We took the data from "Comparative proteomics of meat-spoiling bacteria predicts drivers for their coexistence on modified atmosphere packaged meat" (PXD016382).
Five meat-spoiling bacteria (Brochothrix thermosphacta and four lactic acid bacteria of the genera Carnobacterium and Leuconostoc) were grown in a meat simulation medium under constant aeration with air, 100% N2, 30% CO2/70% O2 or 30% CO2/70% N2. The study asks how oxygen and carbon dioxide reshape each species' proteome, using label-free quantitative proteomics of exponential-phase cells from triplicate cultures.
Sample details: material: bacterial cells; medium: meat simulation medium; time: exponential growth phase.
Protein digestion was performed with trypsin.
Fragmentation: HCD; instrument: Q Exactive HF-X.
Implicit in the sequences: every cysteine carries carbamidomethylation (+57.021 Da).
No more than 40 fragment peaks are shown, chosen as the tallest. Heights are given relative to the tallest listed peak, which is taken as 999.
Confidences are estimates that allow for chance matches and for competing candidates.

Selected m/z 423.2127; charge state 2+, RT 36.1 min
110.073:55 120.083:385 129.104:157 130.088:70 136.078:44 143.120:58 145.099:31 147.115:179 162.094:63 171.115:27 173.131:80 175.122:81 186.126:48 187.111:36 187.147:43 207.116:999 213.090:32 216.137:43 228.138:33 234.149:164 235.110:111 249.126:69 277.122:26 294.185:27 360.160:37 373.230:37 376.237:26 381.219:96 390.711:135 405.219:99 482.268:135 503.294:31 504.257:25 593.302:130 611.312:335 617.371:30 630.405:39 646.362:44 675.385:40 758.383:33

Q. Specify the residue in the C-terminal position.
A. Lysine (K)

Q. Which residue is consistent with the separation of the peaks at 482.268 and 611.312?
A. Subtraction gives 129.044, which matches the residue mass of glutamate (E) (129.043).

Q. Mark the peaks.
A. 147.115 y1, 234.149 y2, 381.219 y3, 482.268 y4, 611.312 y5, 758.383 y6, 235.110 b2, 129.104 y1-H2O, 130.088 y1-NH3, 216.137 y2-H2O, 593.302 y5-H2O, 207.116 a2, 249.126 int(TF), 277.122 int(FE), 120.083 immonium F

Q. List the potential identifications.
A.
1. SFETFSK - 0.99

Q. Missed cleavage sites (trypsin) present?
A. Count: 0.

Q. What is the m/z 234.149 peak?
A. The peak at m/z 234.149 comes from y2, that is, the last 2 residues (SK), charge 1+.

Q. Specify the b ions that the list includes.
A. b2.